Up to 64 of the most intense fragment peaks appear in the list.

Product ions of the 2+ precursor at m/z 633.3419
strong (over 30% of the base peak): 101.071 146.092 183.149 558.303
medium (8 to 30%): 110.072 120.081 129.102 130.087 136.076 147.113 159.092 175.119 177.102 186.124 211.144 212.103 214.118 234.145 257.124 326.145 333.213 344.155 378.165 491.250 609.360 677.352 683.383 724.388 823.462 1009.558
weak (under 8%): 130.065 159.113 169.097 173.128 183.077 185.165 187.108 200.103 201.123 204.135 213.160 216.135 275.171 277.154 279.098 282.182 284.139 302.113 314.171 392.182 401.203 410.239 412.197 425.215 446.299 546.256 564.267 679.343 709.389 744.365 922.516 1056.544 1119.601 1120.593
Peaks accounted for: [(147.113, "y1+"), (234.145, "y2+"), (333.213, "y3+"), (446.299, "y4+"), (609.360, "y5+"), (724.388, "y6+"), (823.462, "y7+"), (922.516, "y8+"), (1009.558, "y9+"), (257.124, "b2+"), (344.155, "b3+"), (129.102, "y1-H2O+"), (130.087, "y1-NH3+"), (216.135, "y2-H2O+"), (1119.601, "y10-H2O+"), (1120.593, "y10-NH3+"), (326.145, "b3-H2O+"), (425.215, "b4-H2O+"), (101.071, "a1+"), (159.113, "int. SV-CO"), (169.097, "int. SV-H2O"), (185.165, "int. LV-CO"), (187.108, "int. SV"), (213.160, "int. LV"), (277.154, "int. YL"), (279.098, "int. DY"), (314.171, "int. VVD"), (378.165, "int. VDY"), (392.182, "int. DYL"), (401.203, "int. SVVD"), (491.250, "int. VDYL"), (136.076, "immonium Y")]
Proposed peptides:
#1 (+57.02)-AQSVVDYLVSK [75%]

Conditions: Proteolytic enzyme: trypsin. Acquired on Q Exactive HF with HCD.